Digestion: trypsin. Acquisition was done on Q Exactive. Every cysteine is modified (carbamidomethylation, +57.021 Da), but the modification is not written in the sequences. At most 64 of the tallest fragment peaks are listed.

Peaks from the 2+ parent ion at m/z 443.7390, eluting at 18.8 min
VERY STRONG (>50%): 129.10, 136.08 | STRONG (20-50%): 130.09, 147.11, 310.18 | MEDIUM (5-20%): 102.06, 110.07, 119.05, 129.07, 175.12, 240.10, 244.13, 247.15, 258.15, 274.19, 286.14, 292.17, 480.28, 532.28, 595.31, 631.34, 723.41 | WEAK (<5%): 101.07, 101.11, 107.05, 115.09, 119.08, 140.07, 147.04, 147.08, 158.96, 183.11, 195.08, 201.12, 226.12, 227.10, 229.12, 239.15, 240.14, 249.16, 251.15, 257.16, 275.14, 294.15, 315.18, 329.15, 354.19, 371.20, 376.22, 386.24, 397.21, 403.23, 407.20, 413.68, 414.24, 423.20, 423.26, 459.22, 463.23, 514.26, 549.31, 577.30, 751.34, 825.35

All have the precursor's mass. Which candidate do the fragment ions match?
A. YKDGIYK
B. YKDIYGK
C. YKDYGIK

The answer is A. Count of matched b and y ions: 9 for A, 6 for B and 6 for C.

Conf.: 0.99
Ions assigned: 101.11 immonium K | 129.10 y1-H2O | 130.09 y1-NH3 | 136.08 immonium Y | 147.11 y1 | 244.13 int KD | 275.14 b2-NH3 | 286.14 int DGI | 292.17 b2 | 310.18 y2 | 407.20 b3 | 414.24 int KDGI | 423.26 y3 | 480.28 y4 | 549.31 a5 | 577.30 b5 | 595.31 y5 | 723.41 y6